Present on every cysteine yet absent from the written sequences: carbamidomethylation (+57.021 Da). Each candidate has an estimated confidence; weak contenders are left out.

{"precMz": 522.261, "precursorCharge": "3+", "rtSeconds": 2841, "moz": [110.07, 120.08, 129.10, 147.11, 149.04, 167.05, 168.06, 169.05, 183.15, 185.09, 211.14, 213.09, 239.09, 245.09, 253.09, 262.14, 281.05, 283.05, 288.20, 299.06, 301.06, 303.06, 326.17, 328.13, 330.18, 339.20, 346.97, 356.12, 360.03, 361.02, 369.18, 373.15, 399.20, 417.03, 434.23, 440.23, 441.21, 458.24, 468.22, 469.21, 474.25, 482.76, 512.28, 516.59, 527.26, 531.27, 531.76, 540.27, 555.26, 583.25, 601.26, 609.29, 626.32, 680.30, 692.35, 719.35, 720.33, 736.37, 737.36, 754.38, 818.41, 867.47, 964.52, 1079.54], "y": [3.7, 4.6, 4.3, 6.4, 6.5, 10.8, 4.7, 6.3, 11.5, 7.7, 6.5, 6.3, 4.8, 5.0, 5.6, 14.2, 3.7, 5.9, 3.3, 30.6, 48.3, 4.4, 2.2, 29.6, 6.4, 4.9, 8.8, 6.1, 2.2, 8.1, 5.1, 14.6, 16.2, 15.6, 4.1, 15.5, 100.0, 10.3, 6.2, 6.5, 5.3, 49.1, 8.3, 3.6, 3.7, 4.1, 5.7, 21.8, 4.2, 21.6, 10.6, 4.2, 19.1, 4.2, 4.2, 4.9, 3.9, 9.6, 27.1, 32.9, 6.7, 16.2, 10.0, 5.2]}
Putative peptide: (pyro)-QNFIDPLQNLHDK [99%]
PTMs: cyclisation to pyroglutamate on the N-terminus
Cleavages seen: 10 of 12
Protein: Endophilin-A1 (SH3GL2, Q99962)
Measured neutral mass: 1563.761 Da
Order not shown by the fragments: Q1-F3
Marked peaks: 147.11 [y1] | 262.14 [y2] | 399.20 [y3] | 512.28 [y4] | 626.32 [y5] | 754.38 [y6] | 867.47 [y7] | 434.23 [y7^2] | 964.52 [y8] | 482.76 [y8^2] | 1079.54 [y9] | 540.27 [y9^2] | 373.15 [b3] | 601.26 [b5] | 129.10 [y1-18] | 609.29 [y5-17] | 736.37 [y6-18] | 737.36 [y6-17] | 369.18 [y6-17^2] | 474.25 [y8-17^2] | 531.27 [y9-18^2] | 531.76 [y9-17^2] | 356.12 [b3-17] | 468.22 [b4-18] | 469.21 [b4-17] | 583.25 [b5-18] | 680.30 [b6-18] | 516.59 [p-17^3] | 183.15 [int. PL-28] | 185.09 [int. DP-28] | 211.14 [int. PL] | 213.09 [int. DP] | 253.09 [int. HD] | 326.17 [int. IDP] | 339.20 [int. PLQ] | 110.07 [immonium H] | 120.08 [immonium F]

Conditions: The sample material stems from Homo sapiens. Protein cleavage by trypsin. Dissociation method: HCD.